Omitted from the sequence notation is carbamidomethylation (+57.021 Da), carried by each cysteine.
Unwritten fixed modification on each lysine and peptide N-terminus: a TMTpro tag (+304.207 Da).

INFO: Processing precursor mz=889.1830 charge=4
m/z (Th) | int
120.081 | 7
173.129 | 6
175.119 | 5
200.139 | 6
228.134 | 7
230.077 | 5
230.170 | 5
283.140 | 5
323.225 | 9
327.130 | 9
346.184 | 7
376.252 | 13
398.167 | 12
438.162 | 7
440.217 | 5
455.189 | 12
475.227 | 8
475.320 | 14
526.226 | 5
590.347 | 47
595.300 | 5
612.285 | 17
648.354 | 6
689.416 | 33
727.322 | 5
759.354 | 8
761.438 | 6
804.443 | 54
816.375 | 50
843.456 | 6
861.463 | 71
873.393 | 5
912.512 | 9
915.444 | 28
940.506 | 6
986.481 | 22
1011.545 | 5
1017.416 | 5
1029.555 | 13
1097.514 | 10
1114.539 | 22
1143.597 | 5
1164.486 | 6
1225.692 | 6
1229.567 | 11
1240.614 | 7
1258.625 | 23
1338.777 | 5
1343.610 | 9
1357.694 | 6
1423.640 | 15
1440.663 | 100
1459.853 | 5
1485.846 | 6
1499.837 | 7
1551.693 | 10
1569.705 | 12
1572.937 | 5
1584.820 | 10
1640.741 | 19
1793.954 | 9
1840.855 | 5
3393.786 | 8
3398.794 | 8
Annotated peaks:
  175.119 y1
  346.184 y3
  475.227 y4
  612.285 y5
  759.354 y6
  816.375 y7
  915.444 y8
  986.481 y9
  1114.539 y10
  1229.567 y11
  1343.610 y12
  1440.663 y13
  1569.705 y14
  1640.741 y15
  1840.855 y17
  376.252 b1
  475.320 b2
  590.347 b3
  689.416 b4
  804.443 b5
  861.463 b6
  1029.555 b8
  1143.597 b9
  1258.625 b10
  1357.694 b11
  1584.820 b13
  1097.514 y10-NH3
  1423.640 y13-NH3
  1551.693 y14-H2O
  843.456 b6-H2O
  940.506 b7-H2O
  1011.545 b8-H2O
  1240.614 b10-H2O
  200.139 int NL-CO
  228.134 int NL
  230.077 int ND
  283.140 int PAN
  327.130 int PND
  398.167 int PAND
  455.189 int PNDQ
  526.226 int PNDQA
  120.081 imm(F)
Ranked matches:
  AVDVDGPANDVNLETVAEPNDQAVGFHENGR, 0.99
Mods: only the fixed ones; Elemental formula: C144[13C]7H234N42[15N]2O55; Precursor error: -0.4 ppm; Matched intensity: 84%; Protein: non-specific serine/threonine protein kinase (Slk, A6JHQ8); Species: Rattus norvegicus; Measured neutral mass: 3552.703 Da; Stretches of unproven order: P7-A8, N12-L13, T15-V16, N29-G30

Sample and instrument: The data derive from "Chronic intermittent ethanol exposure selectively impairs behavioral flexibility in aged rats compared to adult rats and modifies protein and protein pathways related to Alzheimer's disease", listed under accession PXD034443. The sample was obtained from Rattus norvegicus. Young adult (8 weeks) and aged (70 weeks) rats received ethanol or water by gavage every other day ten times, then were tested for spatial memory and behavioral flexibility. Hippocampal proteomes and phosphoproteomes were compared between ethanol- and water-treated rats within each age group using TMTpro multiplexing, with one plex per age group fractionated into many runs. Proteins were proteolysed with trypsin. Measured on Q Exactive HF.